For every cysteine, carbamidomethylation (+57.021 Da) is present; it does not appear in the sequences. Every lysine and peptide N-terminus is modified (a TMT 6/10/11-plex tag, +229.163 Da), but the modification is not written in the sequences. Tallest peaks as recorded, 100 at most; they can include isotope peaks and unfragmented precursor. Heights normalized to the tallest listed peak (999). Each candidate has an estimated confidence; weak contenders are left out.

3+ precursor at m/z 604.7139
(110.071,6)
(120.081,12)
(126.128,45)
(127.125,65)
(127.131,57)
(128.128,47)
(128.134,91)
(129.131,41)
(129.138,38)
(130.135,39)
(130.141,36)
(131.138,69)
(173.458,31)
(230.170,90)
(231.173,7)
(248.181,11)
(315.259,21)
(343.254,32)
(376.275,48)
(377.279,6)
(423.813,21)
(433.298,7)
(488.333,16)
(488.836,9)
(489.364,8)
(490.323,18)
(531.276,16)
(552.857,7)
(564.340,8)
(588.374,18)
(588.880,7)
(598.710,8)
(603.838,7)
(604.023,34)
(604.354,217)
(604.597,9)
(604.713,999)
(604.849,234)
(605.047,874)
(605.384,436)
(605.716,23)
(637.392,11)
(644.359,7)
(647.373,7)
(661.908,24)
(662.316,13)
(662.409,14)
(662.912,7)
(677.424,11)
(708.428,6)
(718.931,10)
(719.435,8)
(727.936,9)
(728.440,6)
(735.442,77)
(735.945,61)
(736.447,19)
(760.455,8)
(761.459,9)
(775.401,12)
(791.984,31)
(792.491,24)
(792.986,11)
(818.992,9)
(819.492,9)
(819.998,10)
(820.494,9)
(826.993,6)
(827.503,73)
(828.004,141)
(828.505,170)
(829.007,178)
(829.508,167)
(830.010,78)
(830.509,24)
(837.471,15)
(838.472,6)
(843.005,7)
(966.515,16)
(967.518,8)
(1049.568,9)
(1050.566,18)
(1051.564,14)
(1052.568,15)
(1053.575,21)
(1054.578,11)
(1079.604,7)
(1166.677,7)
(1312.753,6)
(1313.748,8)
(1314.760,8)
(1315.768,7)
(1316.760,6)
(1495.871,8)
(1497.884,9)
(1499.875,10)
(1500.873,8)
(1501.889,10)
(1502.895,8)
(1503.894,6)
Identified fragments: 376.275 (y1) | 423.813 (y3^2) | 488.333 (y4^2) | 552.857 (y5^2) | 588.374 (y6^2) | 661.908 (y7^2) | 735.442 (y8^2) | 343.254 (b1) | 490.323 (b2) | 637.392 (b3) | 708.428 (b4) | 837.471 (b5) | 966.515 (b6) | 1079.604 (b7) | 718.931 (b8^2) | 315.259 (a1) | 598.710 (precursor-H2O^3) | 604.713 (precursor^3) | 120.081 (imm. F) | 230.170 (cleaved tag) | 126.128 (reporter) | 127.125 (reporter) | 127.131 (reporter) | 128.128 (reporter) | 128.134 (reporter) | 129.131 (reporter) | 129.138 (reporter) | 130.135 (reporter) | 130.141 (reporter) | 131.138 (reporter) | 231.173 (cleaved tag iso1) | 377.279 (y1 iso1) | 488.836 (y4^2 iso1) | 588.880 (y6^2 iso1) | 605.047 (precursor^3 iso1) | 605.384 (precursor^3 iso2) | 605.716 (precursor^3 iso3) | 662.409 (y7^2 iso1) | 662.912 (y7^2 iso2) | 719.435 (b8^2 iso1) | 735.945 (y8^2 iso1) | 736.447 (y8^2 iso2) | 838.472 (b5 iso1) | 967.518 (b6 iso1)
Peptide call: IFFAEEIKK
How sure: 99%
Chemical formula: C79[13C]12H145N14[15N]3O20 | Error: +1.8 ppm | Share of listed intensity explained: 66% | Bonds covered: 8 of 8 | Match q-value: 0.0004 | Precursor neutral mass: 1811.120 Da | Stretches of unproven order: none

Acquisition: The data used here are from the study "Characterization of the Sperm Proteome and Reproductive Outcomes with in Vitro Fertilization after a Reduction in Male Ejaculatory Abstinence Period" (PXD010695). Organism: Homo sapiens. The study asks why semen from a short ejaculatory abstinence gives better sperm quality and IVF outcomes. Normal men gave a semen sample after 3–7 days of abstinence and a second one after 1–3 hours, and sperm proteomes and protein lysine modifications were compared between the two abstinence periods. Sample details: material: sperm from semen; clinical group: normal. The proteins were cleaved with trypsin. Measured on Orbitrap Fusion (HCD).